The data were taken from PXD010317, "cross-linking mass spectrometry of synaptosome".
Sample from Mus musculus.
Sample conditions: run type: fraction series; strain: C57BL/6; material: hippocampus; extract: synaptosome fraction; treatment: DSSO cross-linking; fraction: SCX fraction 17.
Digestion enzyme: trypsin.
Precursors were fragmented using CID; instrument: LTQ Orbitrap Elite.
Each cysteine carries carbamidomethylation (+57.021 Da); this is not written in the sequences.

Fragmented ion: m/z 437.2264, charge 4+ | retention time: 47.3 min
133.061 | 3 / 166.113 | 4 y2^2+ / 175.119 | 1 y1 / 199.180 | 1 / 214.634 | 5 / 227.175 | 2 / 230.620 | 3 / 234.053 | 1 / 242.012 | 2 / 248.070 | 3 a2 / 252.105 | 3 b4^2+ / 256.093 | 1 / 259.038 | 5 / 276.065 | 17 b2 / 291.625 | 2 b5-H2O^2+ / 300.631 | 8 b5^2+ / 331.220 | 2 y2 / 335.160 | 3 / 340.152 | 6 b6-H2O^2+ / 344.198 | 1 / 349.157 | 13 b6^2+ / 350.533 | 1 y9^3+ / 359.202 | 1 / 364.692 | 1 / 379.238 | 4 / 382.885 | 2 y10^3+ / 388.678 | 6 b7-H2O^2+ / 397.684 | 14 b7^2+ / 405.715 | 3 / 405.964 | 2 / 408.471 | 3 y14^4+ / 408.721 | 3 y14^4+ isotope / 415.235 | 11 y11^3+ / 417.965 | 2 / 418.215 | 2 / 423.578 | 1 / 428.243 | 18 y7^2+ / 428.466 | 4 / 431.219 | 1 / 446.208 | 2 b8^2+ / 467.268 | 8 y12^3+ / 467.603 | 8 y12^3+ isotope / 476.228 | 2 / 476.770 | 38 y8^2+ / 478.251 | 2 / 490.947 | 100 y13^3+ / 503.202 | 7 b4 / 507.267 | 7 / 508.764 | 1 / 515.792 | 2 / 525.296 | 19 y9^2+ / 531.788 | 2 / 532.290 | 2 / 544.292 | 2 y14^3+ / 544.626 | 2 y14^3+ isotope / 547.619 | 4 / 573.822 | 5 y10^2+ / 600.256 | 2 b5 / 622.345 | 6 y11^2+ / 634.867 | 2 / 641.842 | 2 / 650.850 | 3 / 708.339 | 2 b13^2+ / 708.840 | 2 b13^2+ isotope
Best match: DCARPPPPPLQADRR (99%)
PTMs: only the fixed ones
Chemical formula: C73H120N26O22S
Theoretical neutral mass: 1744.8791 Da
Error: -1.5 ppm
Matched intensity: 80%
Bond coverage: 10 of 14
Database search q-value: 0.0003
Species: Mus musculus
Order taken from the database: P9-D13